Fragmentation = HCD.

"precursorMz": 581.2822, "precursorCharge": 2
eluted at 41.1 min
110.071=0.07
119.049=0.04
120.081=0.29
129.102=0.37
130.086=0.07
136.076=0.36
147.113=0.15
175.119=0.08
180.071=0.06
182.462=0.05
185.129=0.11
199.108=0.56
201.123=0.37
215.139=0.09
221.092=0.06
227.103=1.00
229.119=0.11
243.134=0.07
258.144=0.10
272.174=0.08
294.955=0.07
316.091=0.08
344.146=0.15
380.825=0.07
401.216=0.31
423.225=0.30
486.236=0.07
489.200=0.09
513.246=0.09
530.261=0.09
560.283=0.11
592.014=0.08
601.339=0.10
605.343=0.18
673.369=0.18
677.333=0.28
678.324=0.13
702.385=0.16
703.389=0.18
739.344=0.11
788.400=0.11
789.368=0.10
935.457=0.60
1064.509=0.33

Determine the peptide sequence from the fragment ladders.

A precursor at m/z 581.2822 with charge 2+ means a neutral mass of 1160.550 Da.

y-ion ladder, read starting at the C-terminus, from H2O plus a proton (19.018):
y1 147.113: +128.095 = K
y3 423.225: +276.112 = possibly E + F (order not shown)
y4 560.283: +137.058 = H
y5 673.369: +113.086 = L/I
y6 788.400: +115.031 = D
y7 935.457: +147.057 = F
y8 1064.509: +129.052 = E
Subtracting the last y ion from MH+: 97.05 = P

The b ladder begins at 1.007 (a proton) and is read from the N-terminus:
b2 227.103: +226.096 = possibly E + P (order not shown)
b4 489.200: +262.097 = possibly D + F, or M + M (order not shown)
b6 739.344: +250.144 = possibly H + L/I (order not shown)
Interval from the last b ion to the full peptide (MH+ less H2O): 404.20 = residues not identified by this step

Combined: PEFDLH(276.112 Da)K. These steps give only the mass of each gap. Mass does not tell L from I, so L stands for either.

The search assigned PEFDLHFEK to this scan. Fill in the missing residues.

The gap of 276.112 is FE, calculated 276.111.
The peptide's calculated mass is 1160.550 Da.

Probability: 99%
Matched peaks: imm H 110.071; imm F 120.081; y1-H2O 129.102; y1-NH3 130.086; y1 147.113; a2 199.108; internal DL-CO 201.123; b2 227.103; internal DL 229.119; y2-H2O 258.144; y3 423.225; b4 489.200; internal FDLH 513.246; y4 560.283; y5 673.369; b6 739.344; y6 788.400; y7 935.457; y8 1064.509